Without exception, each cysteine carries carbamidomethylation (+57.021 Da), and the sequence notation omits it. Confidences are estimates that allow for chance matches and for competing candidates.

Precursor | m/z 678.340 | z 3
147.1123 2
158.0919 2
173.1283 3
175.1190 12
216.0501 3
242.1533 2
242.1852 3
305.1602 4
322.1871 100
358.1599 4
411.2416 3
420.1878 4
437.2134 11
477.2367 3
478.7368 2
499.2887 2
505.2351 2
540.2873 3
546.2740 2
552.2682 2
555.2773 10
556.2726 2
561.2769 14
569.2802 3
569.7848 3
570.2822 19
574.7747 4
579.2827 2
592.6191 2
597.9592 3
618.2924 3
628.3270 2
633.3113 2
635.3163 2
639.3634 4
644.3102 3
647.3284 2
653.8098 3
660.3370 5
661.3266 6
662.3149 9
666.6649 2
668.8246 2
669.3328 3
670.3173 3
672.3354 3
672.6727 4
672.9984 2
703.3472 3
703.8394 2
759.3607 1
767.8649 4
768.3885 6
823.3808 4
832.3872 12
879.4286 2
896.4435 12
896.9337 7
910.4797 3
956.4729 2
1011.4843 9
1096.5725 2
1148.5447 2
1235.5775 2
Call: GALKEEVASHDQEVEHVR, probability 99%
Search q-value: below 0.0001 | Protein: Cingulin (Cgn, P59242) | Precursor neutral mass: 2031.998 Da | Order not fixed by the main ion series: G1-L3, H16-V17
Assignments: 175.1190 [y1], 411.2416 [y3], 540.2873 [y4], 639.3634 [y5], 768.3885 [y6], 1011.4843 [y8], 1148.5447 [y9], 574.7747 [y9++], 1235.5775 [y10], 618.2924 [y10++], 653.8098 [y11++], 703.3472 [y12++], 767.8649 [y13++], 832.3872 [y14++], 597.9592 [y15+++], 242.1533 [b3], 499.2887 [b5], 628.3270 [b6], 569.2802 [b11++], 633.3113 [b12++], 158.0919 [y1-NH3], 879.4286 [y7-NH3], 759.3607 [y13-NH3++], 823.3808 [y14-H2O++], 672.3354 [precursor-H2O+++], 672.6727 [precursor-NH3+++], 358.1599 [internal-EEV], 569.7848 [b11++ 13C]

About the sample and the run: Sampled organism(s): Mus musculus. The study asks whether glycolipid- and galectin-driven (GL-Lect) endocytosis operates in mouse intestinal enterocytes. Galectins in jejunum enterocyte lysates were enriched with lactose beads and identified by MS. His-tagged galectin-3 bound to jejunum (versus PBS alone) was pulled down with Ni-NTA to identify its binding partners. Conditions of this sample: strain: C57BL/6; material: jejunum enterocytes. enzyme=trypsin. MS/MS fragmentation: HCD.